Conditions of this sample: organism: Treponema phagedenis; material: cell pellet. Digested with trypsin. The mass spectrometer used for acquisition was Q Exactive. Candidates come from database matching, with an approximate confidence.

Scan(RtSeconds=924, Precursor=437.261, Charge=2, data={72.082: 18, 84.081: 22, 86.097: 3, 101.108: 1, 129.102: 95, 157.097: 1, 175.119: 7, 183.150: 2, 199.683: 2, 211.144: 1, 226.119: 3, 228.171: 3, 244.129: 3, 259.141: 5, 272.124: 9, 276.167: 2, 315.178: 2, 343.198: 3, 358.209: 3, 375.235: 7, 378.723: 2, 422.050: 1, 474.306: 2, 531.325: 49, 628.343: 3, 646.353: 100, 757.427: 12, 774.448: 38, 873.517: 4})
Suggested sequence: VKDGVVTR (confident, 99%)
Modified residues: none | Chemical formula: C37H68N12O12 | Bond coverage: 7 of 7 | Protein match: DNA-directed RNA polymerase subunit beta (rpoB, A0A0B7GX19) | Residues whose order the peaks leave open: none
Peaks accounted for: 175.12 is y1 +R; 276.17 is y2 +T; 375.24 is y3 +V; 474.31 is y4 +V; 531.33 is y5 +G; 646.35 is y6 +D; 774.45 is y7 +K; 228.17 is b2 +VK; 343.20 is b3 +D; 259.14 is y2-NH3; 358.21 is y3-NH3; 628.34 is y6-H2O; 757.43 is y7-NH3; 378.72 is y7-H2O++; 211.14 is b2-NH3; 873.52 is parent; 129.10 is int(GV-CO); 157.10 is int(GV); 244.13 is int(KD); 272.12 is int(DGV); 72.08 is immonium V; 84.08 is immonium K-NH3; 101.11 is immonium K